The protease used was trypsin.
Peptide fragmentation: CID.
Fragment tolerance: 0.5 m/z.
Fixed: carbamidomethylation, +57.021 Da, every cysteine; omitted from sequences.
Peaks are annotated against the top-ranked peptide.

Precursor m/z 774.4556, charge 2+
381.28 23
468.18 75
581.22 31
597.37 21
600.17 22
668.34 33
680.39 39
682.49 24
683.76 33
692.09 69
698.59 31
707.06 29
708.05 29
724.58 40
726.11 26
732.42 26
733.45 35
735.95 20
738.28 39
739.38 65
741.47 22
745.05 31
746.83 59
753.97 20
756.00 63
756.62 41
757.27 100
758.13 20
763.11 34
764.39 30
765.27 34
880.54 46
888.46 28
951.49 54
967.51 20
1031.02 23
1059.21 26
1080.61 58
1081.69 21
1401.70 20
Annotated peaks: 381.28 is y3 | 468.18 is y4 | 581.22 is y5 | 680.39 is y6 | 880.54 is y8 | 951.49 is y9 | 682.49 is y13++ | 739.38 is y14++ | 597.37 is b6 | 668.34 is b7 | 967.51 is b10 | 1080.61 is b11 | 1401.70 is b14 | 765.27 is precursor-H2O++ | 1081.69 is b11 isotope
Assignment: ALLADLASLVLSAYK
Est. probability: 99%
Modifications: none
Precursor error: -0.3 ppm
Matched intensity: 39%
Bonds covered: 9 of 14
Neutral mass: 1546.897 Da
Order not shown by the fragments: L3-L6, S8-L9, A13-Y14